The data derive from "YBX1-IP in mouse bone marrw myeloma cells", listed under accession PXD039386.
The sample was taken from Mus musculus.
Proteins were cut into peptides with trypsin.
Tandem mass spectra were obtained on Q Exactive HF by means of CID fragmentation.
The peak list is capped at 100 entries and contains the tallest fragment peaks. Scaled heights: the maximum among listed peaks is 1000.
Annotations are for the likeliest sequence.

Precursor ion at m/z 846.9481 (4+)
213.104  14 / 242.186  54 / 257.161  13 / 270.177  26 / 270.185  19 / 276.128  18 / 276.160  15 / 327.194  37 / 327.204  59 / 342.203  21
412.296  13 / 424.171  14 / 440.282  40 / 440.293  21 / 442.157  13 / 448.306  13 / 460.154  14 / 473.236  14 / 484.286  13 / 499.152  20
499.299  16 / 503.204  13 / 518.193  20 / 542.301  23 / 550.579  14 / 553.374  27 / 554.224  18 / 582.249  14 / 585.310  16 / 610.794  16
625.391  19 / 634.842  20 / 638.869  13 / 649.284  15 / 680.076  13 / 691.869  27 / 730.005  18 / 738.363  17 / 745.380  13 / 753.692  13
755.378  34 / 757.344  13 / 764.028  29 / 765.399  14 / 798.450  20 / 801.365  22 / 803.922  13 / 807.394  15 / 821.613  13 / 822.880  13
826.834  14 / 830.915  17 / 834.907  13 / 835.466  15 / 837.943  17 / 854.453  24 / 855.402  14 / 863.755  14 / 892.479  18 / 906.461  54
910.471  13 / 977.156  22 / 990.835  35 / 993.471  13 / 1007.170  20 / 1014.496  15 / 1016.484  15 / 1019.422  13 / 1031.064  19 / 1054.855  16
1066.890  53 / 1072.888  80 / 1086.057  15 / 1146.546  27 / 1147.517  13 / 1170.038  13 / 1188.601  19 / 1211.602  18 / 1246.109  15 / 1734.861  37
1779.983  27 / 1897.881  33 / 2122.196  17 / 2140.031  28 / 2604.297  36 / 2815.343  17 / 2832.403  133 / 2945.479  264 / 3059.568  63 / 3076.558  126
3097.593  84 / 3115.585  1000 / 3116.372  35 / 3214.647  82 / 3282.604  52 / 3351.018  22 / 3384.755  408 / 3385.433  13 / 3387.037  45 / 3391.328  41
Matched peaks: 3115.59 is y27, 3384.76 is prec, 2945.48 is y25, 2832.40 is y24, 3097.59 is y27-H2O, 3214.65 is y28, 327.20 is b3, 906.46 is y23^3+, 242.19 is a2, 440.28 is b4, 1734.86 is y15, 2604.30 is y22, 755.38 is y13^2+, 553.37 is b5, 342.20 is ILD internal, 798.45 is y7, 270.19 is b2, 1188.60 is y20^2+, 2815.34 is y24-NH3, 1246.11 is y21^2+, 765.40 is y26^4+, 412.30 is a4, 257.16 is y2-H2O
Sequence: [+57.0215]-LVGILDILDEENRLPQPSDQHFTSVVHQK
Probability: 0.35